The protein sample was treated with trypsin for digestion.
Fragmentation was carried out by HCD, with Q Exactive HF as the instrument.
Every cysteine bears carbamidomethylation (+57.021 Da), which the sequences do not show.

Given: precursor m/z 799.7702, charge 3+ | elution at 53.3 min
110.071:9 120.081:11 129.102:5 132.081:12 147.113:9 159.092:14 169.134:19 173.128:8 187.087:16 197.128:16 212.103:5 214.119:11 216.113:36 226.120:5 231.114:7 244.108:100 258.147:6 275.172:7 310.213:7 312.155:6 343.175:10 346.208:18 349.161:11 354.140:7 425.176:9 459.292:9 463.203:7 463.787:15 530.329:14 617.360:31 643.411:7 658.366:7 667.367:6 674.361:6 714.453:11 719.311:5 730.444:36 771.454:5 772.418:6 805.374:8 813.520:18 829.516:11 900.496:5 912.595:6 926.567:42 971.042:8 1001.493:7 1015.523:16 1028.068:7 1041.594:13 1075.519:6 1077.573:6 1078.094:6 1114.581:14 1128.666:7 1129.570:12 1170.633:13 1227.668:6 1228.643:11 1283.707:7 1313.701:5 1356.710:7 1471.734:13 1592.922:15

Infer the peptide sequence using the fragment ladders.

With m/z 799.7702 and charge 3+, the precursor has a neutral mass of 2396.289 Da.

y series from the C-terminal end, starting value H2O + H+ (19.018):
y1 147.113: +128.095 = K
y2 275.172: +128.059 = Q
y3 346.208: +71.036 = A
y4 459.292: +113.084 = L/I
y5 530.329: +71.037 = A
y6 617.360: +87.031 = S
y7 730.444: +113.084 = L/I
y8 829.516: +99.072 = V
y9 926.567: +97.051 = P
y10 1041.594: +115.027 = D
y11 1170.633: +129.039 = E
y12 1283.707: +113.074 = L/I
y? 1592.922: +309.215 = an unassigned stretch
The gap from the last y ion to the whole peptide (MH+) is 804.37, which corresponds to an unassigned stretch

The b-ion series, read from the N-terminus, with a start of 1.007 (one proton):
b2 244.108: +243.101 = maybe D + Q, or E + N, or G + W; order not shown
b3 343.175: +99.067 = V
b? 805.374: +462.199 = an unassigned stretch
b? 1001.493: +196.119 = maybe P + V; order not shown
b? 1114.581: +113.088 = L/I
b? 1227.668: +113.087 = L/I
b? 1356.710: +129.042 = E
b? 1471.734: +115.024 = D

These singly charged ions give only part of the sequence: [gap 243.101]V[gap 462.199][gap 196.119]LLEDPVLSALAQK. Read L as L or I.

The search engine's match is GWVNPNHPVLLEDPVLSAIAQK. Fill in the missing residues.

- GW: calculated 243.101, observed 243.101
- NPNH: calculated 462.198, observed 462.199
- PV: calculated 196.121, observed 196.119
Its calculated mass is 2396.285 Da, and the precursor gives 2396.289.

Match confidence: almost certain
Fragment matches: 110.071 is imm. H, 129.102 is y1-18, 147.113 is y1, 159.092 is imm. W, 169.134 is PV-28 internal, 197.128 is PV internal, 212.103 is NP internal, 214.119 is VN internal, 216.113 is a2, 244.108 is b2, 258.147 is y2-17, 275.172 is y2, 310.213 is PVL internal, 312.155 is DPV internal, 343.175 is b3, 346.208 is y3, 349.161 is PNH internal, 459.292 is y4, 463.203 is NPNH internal, 463.787 is y9(2+), 530.329 is y5, 617.360 is y6, 658.366 is PNHPVL internal, 667.367 is PVLLED internal, 730.444 is y7, 805.374 is b7, 829.516 is y8, 926.567 is y9, 971.042 is y18(2+), 1001.493 is b9, 1028.068 is y19(2+), 1041.594 is y10, 1114.581 is b10, 1170.633 is y11, 1227.668 is b11, 1283.707 is y12, 1356.710 is b12, 1471.734 is b13, 1592.922 is y15